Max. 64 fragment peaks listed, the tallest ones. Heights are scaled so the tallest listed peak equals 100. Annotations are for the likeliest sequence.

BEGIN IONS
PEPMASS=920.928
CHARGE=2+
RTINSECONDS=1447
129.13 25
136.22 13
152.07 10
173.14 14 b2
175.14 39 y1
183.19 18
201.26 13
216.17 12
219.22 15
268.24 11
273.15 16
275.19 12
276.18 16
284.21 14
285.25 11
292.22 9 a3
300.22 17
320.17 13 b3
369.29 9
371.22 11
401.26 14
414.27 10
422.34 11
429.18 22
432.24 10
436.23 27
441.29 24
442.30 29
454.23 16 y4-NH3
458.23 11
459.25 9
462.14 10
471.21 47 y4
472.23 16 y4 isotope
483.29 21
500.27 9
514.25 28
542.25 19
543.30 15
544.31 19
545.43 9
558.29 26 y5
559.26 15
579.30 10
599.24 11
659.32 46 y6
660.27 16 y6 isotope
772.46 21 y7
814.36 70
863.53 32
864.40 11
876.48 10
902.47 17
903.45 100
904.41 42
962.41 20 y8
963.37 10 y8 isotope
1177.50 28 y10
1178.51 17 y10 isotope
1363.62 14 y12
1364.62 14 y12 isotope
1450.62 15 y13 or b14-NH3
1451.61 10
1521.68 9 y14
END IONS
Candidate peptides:
1. TAM(ox)ASGESQW(kyn)ITSPQAR (confidence 0.90)
Formula: C75H121N23O29S
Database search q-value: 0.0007
Protein: Riboflavin biosynthesis protein RibD (ribD, P25539)
Protein's organism: Escherichia coli
Measured neutral mass: 1839.841 Da

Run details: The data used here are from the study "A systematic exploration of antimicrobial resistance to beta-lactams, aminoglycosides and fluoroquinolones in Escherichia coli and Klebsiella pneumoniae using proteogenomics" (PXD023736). organism=Escherichia coli. The proteins had been digested by trypsin. Spectra from Orbitrap Fusion Lumos, fragmentation method HCD. The fragment scans are low resolution (about ±0.5 m/z).